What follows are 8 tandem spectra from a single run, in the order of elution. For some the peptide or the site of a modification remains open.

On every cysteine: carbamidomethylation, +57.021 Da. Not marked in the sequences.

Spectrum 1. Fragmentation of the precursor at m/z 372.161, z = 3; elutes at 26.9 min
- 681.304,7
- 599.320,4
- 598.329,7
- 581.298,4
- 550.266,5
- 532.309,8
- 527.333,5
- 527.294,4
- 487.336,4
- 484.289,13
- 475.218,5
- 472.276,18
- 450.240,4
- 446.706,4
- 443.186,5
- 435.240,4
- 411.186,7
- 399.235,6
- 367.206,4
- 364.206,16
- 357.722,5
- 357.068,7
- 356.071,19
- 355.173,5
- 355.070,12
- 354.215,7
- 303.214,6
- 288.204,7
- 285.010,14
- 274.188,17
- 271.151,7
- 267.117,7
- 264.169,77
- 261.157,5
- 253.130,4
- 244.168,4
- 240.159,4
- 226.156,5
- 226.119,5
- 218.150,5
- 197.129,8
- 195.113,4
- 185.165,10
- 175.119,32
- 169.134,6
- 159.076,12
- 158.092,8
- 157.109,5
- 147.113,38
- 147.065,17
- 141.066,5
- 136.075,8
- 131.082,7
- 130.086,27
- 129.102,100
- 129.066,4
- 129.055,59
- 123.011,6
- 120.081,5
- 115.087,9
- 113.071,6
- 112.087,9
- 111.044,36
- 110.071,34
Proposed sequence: TGAGM[+15.9949]MDCKK
Estimated probability: 0.80
Not ruled out: TGAGMM[+15.9949]DCKK (confidence 0.05)
Neutral mass: 1113.461 Da
Peak assignments (best match):
- 681.304,7 = y_5
- 599.320,4 = ?
- 598.329,7 = ?
- 581.298,4 = ?
- 550.266,5 = y_4
- 532.309,8 = ?
- 527.333,5 = ?
- 527.294,4 = ?
- 487.336,4 = ?
- 484.289,13 = ?
- 475.218,5 = ?
- 472.276,18 = ?
- 450.240,4 = ?
- 446.706,4 = ?
- 443.186,5 = y_7^2
- 435.240,4 = y_3
- 411.186,7 = y_7-CH4SO^2
- 399.235,6 = ?
- 367.206,4 = ?
- 364.206,16 = ?
- 357.722,5 = ?
- 357.068,7 = ?
- 356.071,19 = ?
- 355.173,5 = ?
- 355.070,12 = ?
- 354.215,7 = ?
- 303.214,6 = ?
- 288.204,7 = ?
- 285.010,14 = ?
- 274.188,17 = ?
- 271.151,7 = ?
- 267.117,7 = ?
- 264.169,77 = ?
- 261.157,5 = ?
- 253.130,4 = ?
- 244.168,4 = ?
- 240.159,4 = ?
- 226.156,5 = ?
- 226.119,5 = ?
- 218.150,5 = ?
- 197.129,8 = ?
- 195.113,4 = ?
- 185.165,10 = ?
- 175.119,32 = ?
- 169.134,6 = ?
- 159.076,12 = b_2
- 158.092,8 = ?
- 157.109,5 = ?
- 147.113,38 = y_1
- 147.065,17 = ?
- 141.066,5 = b_2-H2O
- 136.075,8 = ?
- 131.082,7 = a_2
- 130.086,27 = y_1-NH3
- 129.102,100 = y_1-H2O
- 129.066,4 = ?
- 129.055,59 = ?
- 123.011,6 = ?
- 120.081,5 = ?
- 115.087,9 = ?
- 113.071,6 = ?
- 112.087,9 = ?
- 111.044,36 = ?
- 110.071,34 = ?

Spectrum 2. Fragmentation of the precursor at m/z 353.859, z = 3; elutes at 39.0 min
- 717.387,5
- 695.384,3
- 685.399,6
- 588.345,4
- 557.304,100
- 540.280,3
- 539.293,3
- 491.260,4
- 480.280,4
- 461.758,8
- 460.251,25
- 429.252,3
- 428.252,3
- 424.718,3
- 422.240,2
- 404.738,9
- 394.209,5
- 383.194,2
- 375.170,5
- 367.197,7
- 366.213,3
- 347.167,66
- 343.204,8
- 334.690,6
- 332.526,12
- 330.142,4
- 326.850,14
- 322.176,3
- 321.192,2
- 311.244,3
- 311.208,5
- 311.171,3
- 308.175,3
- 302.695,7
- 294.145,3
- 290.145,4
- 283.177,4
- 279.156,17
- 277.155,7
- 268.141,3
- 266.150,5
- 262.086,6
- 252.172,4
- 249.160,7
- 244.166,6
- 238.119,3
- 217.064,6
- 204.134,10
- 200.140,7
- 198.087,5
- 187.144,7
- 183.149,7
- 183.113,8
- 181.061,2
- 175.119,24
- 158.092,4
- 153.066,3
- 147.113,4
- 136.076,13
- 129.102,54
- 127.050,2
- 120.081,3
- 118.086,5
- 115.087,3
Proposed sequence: M[+15.9949]NIKPLGDR
Estimated probability: 0.99
Not ruled out: none found
Explained intensity: 53%
Neutral mass: 1058.555 Da
Peak assignments:
- 717.387,5 = ?
- 695.384,3 = b_6-H2O
- 685.399,6 = y_6
- 588.345,4 = ?
- 557.304,100 = y_5
- 540.280,3 = y_5-NH3
- 539.293,3 = y_5-H2O
- 491.260,4 = ?
- 480.280,4 = ?
- 461.758,8 = ?
- 460.251,25 = y_4
- 429.252,3 = ?
- 428.252,3 = ?
- 424.718,3 = ?
- 422.240,2 = ?
- 404.738,9 = ?
- 394.209,5 = ?
- 383.194,2 = internal-PLGD
- 375.170,5 = b_3
- 367.197,7 = ?
- 366.213,3 = ?
- 347.167,66 = y_3
- 343.204,8 = y_6^2
- 334.690,6 = y_6-NH3^2
- 332.526,12 = prec-CH4SO^3
- 330.142,4 = y_3-NH3
- 326.850,14 = ?
- 322.176,3 = ?
- 321.192,2 = ?
- 311.244,3 = ?
- 311.208,5 = ?
- 311.171,3 = b_3-CH4SO
- 308.175,3 = ?
- 302.695,7 = ?
- 294.145,3 = ?
- 290.145,4 = y_2
- 283.177,4 = ?
- 279.156,17 = y_5^2
- 277.155,7 = ?
- 268.141,3 = ?
- 266.150,5 = ?
- 262.086,6 = b_2
- 252.172,4 = ?
- 249.160,7 = ?
- 244.166,6 = ?
- 238.119,3 = ?
- 217.064,6 = ?
- 204.134,10 = ?
- 200.140,7 = ?
- 198.087,5 = b_2-CH4SO
- 187.144,7 = ?
- 183.149,7 = ?
- 183.113,8 = ?
- 181.061,2 = ?
- 175.119,24 = y_1
- 158.092,4 = y_1-NH3
- 153.066,3 = ?
- 147.113,4 = ?
- 136.076,13 = ?
- 129.102,54 = ?
- 127.050,2 = ?
- 120.081,3 = ?
- 118.086,5 = ?
- 115.087,3 = ?

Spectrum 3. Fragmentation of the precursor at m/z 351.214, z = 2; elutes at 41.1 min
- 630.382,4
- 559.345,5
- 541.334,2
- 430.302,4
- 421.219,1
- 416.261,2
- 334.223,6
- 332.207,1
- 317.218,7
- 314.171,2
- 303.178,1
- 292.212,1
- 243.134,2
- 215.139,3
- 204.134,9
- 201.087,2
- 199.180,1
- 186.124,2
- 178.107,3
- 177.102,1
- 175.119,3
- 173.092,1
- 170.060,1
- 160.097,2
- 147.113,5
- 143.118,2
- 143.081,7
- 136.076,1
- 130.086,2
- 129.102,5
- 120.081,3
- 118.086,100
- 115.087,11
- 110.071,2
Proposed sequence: AAEILGK
Estimated probability: 0.50
Not ruled out: AAEIIGK (confidence 0.50)
Neutral mass: 700.413 Da
Peak assignments (best match):
- 630.382,4 = y_6
- 559.345,5 = y_5
- 541.334,2 = y_5-H2O
- 430.302,4 = y_4
- 421.219,1 = ?
- 416.261,2 = ?
- 334.223,6 = ?
- 332.207,1 = ?
- 317.218,7 = y_3
- 314.171,2 = internal-AEI
- 303.178,1 = ?
- 292.212,1 = ?
- 243.134,2 = ?
- 215.139,3 = ?
- 204.134,9 = y_2
- 201.087,2 = ?
- 199.180,1 = ?
- 186.124,2 = y_2-H2O
- 178.107,3 = ?
- 177.102,1 = ?
- 175.119,3 = ?
- 173.092,1 = ?
- 170.060,1 = ?
- 160.097,2 = ?
- 147.113,5 = y_1
- 143.118,2 = ?
- 143.081,7 = b_2
- 136.076,1 = ?
- 130.086,2 = y_1-NH3
- 129.102,5 = y_1-H2O
- 120.081,3 = ?
- 118.086,100 = ?
- 115.087,11 = a_2
- 110.071,2 = ?

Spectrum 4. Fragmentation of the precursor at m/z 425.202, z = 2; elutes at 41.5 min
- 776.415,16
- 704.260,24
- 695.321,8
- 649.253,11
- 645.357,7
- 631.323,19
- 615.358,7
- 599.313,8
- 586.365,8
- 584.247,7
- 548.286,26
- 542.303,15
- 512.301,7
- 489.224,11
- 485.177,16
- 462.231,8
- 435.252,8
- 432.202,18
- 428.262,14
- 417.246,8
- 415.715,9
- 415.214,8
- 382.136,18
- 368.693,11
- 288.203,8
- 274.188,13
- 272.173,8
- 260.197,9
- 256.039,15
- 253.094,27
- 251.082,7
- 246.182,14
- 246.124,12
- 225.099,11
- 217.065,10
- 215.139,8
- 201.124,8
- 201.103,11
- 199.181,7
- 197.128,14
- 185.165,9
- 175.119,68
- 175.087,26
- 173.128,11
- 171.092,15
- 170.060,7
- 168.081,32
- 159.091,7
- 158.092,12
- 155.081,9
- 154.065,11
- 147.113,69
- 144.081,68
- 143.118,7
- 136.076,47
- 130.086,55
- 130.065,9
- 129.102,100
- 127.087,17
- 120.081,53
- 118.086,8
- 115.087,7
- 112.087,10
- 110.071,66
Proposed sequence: GPM[+15.9949]MLER
Estimated probability: 0.90
Not ruled out: none found
Explained intensity: 15%
Neutral mass: 848.389 Da
Peak assignments:
- 776.415,16 = ?
- 704.260,24 = ?
- 695.321,8 = y_5
- 649.253,11 = ?
- 645.357,7 = ?
- 631.323,19 = y_5-CH4SO
- 615.358,7 = ?
- 599.313,8 = ?
- 586.365,8 = ?
- 584.247,7 = ?
- 548.286,26 = y_4
- 542.303,15 = ?
- 512.301,7 = ?
- 489.224,11 = ?
- 485.177,16 = ?
- 462.231,8 = ?
- 435.252,8 = ?
- 432.202,18 = ?
- 428.262,14 = ?
- 417.246,8 = y_3
- 415.715,9 = ?
- 415.214,8 = ?
- 382.136,18 = ?
- 368.693,11 = ?
- 288.203,8 = ?
- 274.188,13 = ?
- 272.173,8 = ?
- 260.197,9 = ?
- 256.039,15 = ?
- 253.094,27 = ?
- 251.082,7 = ?
- 246.182,14 = ?
- 246.124,12 = ?
- 225.099,11 = ?
- 217.065,10 = ?
- 215.139,8 = ?
- 201.124,8 = ?
- 201.103,11 = ?
- 199.181,7 = ?
- 197.128,14 = ?
- 185.165,9 = ?
- 175.119,68 = y_1
- 175.087,26 = ?
- 173.128,11 = ?
- 171.092,15 = ?
- 170.060,7 = ?
- 168.081,32 = ?
- 159.091,7 = ?
- 158.092,12 = y_1-NH3
- 155.081,9 = b_2
- 154.065,11 = ?
- 147.113,69 = ?
- 144.081,68 = ?
- 143.118,7 = ?
- 136.076,47 = ?
- 130.086,55 = ?
- 130.065,9 = ?
- 129.102,100 = ?
- 127.087,17 = a_2
- 120.081,53 = ?
- 118.086,8 = ?
- 115.087,7 = ?
- 112.087,10 = imm. R-NH3
- 110.071,66 = ?

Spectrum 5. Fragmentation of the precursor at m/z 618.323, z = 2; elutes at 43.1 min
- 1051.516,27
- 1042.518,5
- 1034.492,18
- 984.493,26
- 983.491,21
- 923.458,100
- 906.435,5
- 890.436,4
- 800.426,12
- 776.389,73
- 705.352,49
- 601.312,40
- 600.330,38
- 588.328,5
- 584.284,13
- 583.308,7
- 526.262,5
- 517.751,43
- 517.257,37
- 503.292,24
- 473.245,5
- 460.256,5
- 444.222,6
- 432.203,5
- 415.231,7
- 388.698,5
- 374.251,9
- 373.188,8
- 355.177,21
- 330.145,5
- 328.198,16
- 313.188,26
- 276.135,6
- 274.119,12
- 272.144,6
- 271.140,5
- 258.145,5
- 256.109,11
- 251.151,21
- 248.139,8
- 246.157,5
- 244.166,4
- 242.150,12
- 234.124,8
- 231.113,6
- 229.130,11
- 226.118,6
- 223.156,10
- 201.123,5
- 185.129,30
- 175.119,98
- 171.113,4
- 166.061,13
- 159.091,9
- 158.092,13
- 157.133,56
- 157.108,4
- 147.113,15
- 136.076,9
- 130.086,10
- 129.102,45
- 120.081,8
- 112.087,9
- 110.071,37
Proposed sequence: ALQFASDEAKR
Estimated probability: 0.99
Not ruled out: none found
Explained intensity: 57%
Neutral mass: 1234.631 Da
Peak assignments:
- 1051.516,27 = y_9
- 1042.518,5 = ?
- 1034.492,18 = y_9-NH3
- 984.493,26 = ?
- 983.491,21 = ?
- 923.458,100 = y_8
- 906.435,5 = y_8-NH3
- 890.436,4 = ?
- 800.426,12 = ?
- 776.389,73 = y_7
- 705.352,49 = y_6
- 601.312,40 = ?
- 600.330,38 = ?
- 588.328,5 = ?
- 584.284,13 = ?
- 583.308,7 = ?
- 526.262,5 = y_9^2
- 517.751,43 = y_9-NH3^2
- 517.257,37 = y_9-H2O^2
- 503.292,24 = y_4
- 473.245,5 = ?
- 460.256,5 = b_4
- 444.222,6 = ?
- 432.203,5 = ?
- 415.231,7 = ?
- 388.698,5 = y_7^2
- 374.251,9 = y_3
- 373.188,8 = ?
- 355.177,21 = ?
- 330.145,5 = ?
- 328.198,16 = ?
- 313.188,26 = b_3
- 276.135,6 = internal-QF
- 274.119,12 = ?
- 272.144,6 = ?
- 271.140,5 = ?
- 258.145,5 = ?
- 256.109,11 = ?
- 251.151,21 = ?
- 248.139,8 = internal-QF-CO
- 246.157,5 = ?
- 244.166,4 = ?
- 242.150,12 = internal-LQ
- 234.124,8 = ?
- 231.113,6 = ?
- 229.130,11 = ?
- 226.118,6 = ?
- 223.156,10 = ?
- 201.123,5 = ?
- 185.129,30 = b_2
- 175.119,98 = y_1
- 171.113,4 = ?
- 166.061,13 = ?
- 159.091,9 = ?
- 158.092,13 = y_1-NH3
- 157.133,56 = a_2
- 157.108,4 = y_1-H2O
- 147.113,15 = ?
- 136.076,9 = ?
- 130.086,10 = ?
- 129.102,45 = ?
- 120.081,8 = imm. F
- 112.087,9 = imm. R-NH3
- 110.071,37 = ?

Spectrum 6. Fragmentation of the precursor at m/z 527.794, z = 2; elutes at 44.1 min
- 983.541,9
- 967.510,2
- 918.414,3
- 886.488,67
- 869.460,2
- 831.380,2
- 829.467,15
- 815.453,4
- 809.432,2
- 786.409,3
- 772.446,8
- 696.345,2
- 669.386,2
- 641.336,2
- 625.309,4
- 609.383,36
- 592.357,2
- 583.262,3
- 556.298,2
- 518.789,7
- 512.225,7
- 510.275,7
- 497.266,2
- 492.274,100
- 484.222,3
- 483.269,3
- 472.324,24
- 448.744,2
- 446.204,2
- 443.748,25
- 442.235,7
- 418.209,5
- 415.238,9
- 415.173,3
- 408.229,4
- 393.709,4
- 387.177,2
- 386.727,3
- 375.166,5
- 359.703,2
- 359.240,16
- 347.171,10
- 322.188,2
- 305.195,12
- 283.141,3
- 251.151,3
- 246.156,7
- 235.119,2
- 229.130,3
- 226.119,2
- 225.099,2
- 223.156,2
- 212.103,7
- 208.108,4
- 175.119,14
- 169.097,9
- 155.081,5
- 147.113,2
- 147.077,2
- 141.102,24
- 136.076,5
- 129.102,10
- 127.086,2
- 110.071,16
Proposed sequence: APGGYHIIAR
Estimated probability: 0.99
Not ruled out: none found
Explained intensity: 85%
Neutral mass: 1053.573 Da
Peak assignments:
- 983.541,9 = y_9
- 967.510,2 = ?
- 918.414,3 = ?
- 886.488,67 = y_8
- 869.460,2 = y_8-NH3
- 831.380,2 = ?
- 829.467,15 = y_7
- 815.453,4 = ?
- 809.432,2 = b_8
- 786.409,3 = ?
- 772.446,8 = y_6
- 696.345,2 = b_7
- 669.386,2 = ?
- 641.336,2 = ?
- 625.309,4 = internal-PGGYHI
- 609.383,36 = y_5
- 592.357,2 = y_5-NH3
- 583.262,3 = b_6
- 556.298,2 = ?
- 518.789,7 = prec-H2O^2
- 512.225,7 = internal-PGGYH
- 510.275,7 = ?
- 497.266,2 = ?
- 492.274,100 = y_9^2
- 484.222,3 = ?
- 483.269,3 = ?
- 472.324,24 = y_4
- 448.744,2 = ?
- 446.204,2 = b_5
- 443.748,25 = y_8^2
- 442.235,7 = ?
- 418.209,5 = a_5
- 415.238,9 = y_7^2
- 415.173,3 = internal-GGYH
- 408.229,4 = ?
- 393.709,4 = ?
- 387.177,2 = ?
- 386.727,3 = y_6^2
- 375.166,5 = internal-PGGY
- 359.703,2 = ?
- 359.240,16 = y_3
- 347.171,10 = ?
- 322.188,2 = ?
- 305.195,12 = y_5^2
- 283.141,3 = b_4
- 251.151,3 = internal-HI
- 246.156,7 = y_2
- 235.119,2 = ?
- 229.130,3 = y_2-NH3
- 226.119,2 = b_3
- 225.099,2 = ?
- 223.156,2 = internal-HI-CO
- 212.103,7 = internal-PGG
- 208.108,4 = b_3-H2O
- 175.119,14 = y_1
- 169.097,9 = b_2
- 155.081,5 = internal-PG
- 147.113,2 = ?
- 147.077,2 = ?
- 141.102,24 = a_2
- 136.076,5 = imm. Y
- 129.102,10 = ?
- 127.086,2 = internal-PG-CO
- 110.071,16 = imm. H

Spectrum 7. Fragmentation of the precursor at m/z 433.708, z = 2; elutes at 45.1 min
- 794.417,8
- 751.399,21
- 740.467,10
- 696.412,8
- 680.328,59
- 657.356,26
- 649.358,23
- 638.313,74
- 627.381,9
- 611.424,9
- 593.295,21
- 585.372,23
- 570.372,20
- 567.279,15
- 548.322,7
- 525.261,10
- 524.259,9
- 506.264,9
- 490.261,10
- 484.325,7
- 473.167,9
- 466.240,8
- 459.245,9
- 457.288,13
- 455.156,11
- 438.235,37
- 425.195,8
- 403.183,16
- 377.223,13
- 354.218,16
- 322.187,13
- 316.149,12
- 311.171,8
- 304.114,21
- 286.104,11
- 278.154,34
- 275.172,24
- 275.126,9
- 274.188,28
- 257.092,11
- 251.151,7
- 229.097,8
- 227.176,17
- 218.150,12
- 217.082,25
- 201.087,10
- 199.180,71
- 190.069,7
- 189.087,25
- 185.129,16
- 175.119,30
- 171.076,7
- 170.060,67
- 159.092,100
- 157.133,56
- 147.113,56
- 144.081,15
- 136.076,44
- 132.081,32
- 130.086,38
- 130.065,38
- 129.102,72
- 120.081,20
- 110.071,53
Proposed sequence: WSSEVMK
Estimated probability: 0.98
Not ruled out: none found
Explained intensity: 31%
Neutral mass: 865.401 Da
Peak assignments:
- 794.417,8 = ?
- 751.399,21 = ?
- 740.467,10 = ?
- 696.412,8 = ?
- 680.328,59 = y_6
- 657.356,26 = ?
- 649.358,23 = ?
- 638.313,74 = ?
- 627.381,9 = ?
- 611.424,9 = ?
- 593.295,21 = y_5
- 585.372,23 = ?
- 570.372,20 = ?
- 567.279,15 = ?
- 548.322,7 = ?
- 525.261,10 = ?
- 524.259,9 = ?
- 506.264,9 = y_4
- 490.261,10 = ?
- 484.325,7 = ?
- 473.167,9 = ?
- 466.240,8 = ?
- 459.245,9 = ?
- 457.288,13 = ?
- 455.156,11 = ?
- 438.235,37 = ?
- 425.195,8 = prec-NH3^2
- 403.183,16 = internal-SSEV
- 377.223,13 = y_3
- 354.218,16 = ?
- 322.187,13 = ?
- 316.149,12 = internal-SEV
- 311.171,8 = ?
- 304.114,21 = internal-SSE
- 286.104,11 = internal-SSE-H2O
- 278.154,34 = y_2
- 275.172,24 = ?
- 275.126,9 = ?
- 274.188,28 = ?
- 257.092,11 = ?
- 251.151,7 = ?
- 229.097,8 = ?
- 227.176,17 = ?
- 218.150,12 = ?
- 217.082,25 = ?
- 201.087,10 = ?
- 199.180,71 = ?
- 190.069,7 = ?
- 189.087,25 = ?
- 185.129,16 = ?
- 175.119,30 = ?
- 171.076,7 = ?
- 170.060,67 = ?
- 159.092,100 = imm. W
- 157.133,56 = ?
- 147.113,56 = y_1
- 144.081,15 = ?
- 136.076,44 = ?
- 132.081,32 = ?
- 130.086,38 = y_1-NH3
- 130.065,38 = ?
- 129.102,72 = y_1-H2O
- 120.081,20 = ?
- 110.071,53 = ?

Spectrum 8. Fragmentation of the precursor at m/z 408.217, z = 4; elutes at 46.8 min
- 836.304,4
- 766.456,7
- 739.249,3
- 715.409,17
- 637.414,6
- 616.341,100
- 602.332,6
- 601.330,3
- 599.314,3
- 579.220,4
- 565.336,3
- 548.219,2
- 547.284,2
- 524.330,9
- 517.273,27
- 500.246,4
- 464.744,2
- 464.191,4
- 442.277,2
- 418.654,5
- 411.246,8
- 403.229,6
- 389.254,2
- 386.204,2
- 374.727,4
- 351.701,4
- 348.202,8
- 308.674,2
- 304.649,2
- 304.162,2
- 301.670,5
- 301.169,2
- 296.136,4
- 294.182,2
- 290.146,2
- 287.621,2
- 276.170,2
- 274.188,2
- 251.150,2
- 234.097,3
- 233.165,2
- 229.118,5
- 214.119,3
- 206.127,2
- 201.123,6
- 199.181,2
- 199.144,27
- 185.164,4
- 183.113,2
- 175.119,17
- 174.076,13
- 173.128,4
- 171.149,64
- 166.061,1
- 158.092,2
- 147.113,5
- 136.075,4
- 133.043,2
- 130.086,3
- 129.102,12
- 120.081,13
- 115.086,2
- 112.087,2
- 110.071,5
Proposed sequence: none found
Neutral mass: 1628.839 Da
Several fragments fit a peptide of similar m/z: FKLPCDCER [z=3] - 175.119 (y_1); 276.170 (b_2); 304.162 (y_2); 389.254 (b_3); 464.191 (y_3); 579.220 (y_4); 739.249 (y_5); 836.304 (y_6)

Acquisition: Digestion was done with trypsin. Run on Orbitrap Exploris 480, fragmented with HCD.